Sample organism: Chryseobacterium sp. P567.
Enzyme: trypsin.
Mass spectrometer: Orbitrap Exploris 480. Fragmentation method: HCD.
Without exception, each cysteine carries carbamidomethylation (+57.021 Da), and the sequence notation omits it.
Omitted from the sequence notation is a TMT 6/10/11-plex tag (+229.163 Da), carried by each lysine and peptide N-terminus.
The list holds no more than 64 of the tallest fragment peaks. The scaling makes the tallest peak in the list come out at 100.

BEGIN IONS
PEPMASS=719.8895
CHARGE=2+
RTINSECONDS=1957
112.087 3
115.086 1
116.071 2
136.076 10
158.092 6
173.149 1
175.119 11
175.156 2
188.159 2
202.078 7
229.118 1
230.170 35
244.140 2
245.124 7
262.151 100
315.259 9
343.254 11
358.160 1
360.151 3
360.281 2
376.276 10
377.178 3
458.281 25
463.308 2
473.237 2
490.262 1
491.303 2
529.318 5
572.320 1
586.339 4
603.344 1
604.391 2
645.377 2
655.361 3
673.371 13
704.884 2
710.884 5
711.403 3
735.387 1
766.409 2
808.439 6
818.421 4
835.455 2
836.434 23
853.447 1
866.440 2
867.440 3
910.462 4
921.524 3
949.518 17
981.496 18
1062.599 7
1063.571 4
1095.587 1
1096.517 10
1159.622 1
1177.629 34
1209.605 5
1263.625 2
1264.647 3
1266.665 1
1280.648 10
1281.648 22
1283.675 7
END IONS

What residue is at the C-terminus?
Arginine, R.

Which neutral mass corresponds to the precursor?
M = (m/z − 1.00728) × 2 = 1437.764 Da.

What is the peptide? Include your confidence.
{"LDAGSYILN[Deamidated]SR": 0.99}

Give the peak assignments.
y1 +R	175.119
y2 +S	262.151
y3 +N[Deamidated]	377.178
y4 +L	490.262
y5 +I	603.344
y6 +Y	766.409
y7 +S	853.447
y8 +G	910.462
y9 +A	981.496
y10 +D	1096.517
b1 +L	343.254
b2 +D	458.281
b3 +A	529.318
b4 +G	586.339
b5 +S	673.371
b6 +Y	836.434
b7 +I	949.518
b8 +L	1062.599
b9 +N[Deamidated]	1177.629
y1-NH3	158.092
y2-H2O	244.140
y2-NH3	245.124
y3-NH3	360.151
y4-NH3	473.237
b5-H2O	655.361
b6-H2O	818.421
b9-H2O	1159.622
a1	315.259
a5	645.377
a6	808.439
a7	921.524
parent-H2O(2+)	710.884
int(LN[Deamidated])	229.118
imm R-NH3	112.087
imm Y	136.076
intact tag	230.170

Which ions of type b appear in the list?
b1, b2, b3, b4, b5, b6, b7, b8 and b9.

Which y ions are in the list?
y1, y2, y3, y4, y5, y6, y7, y8, y9 and y10.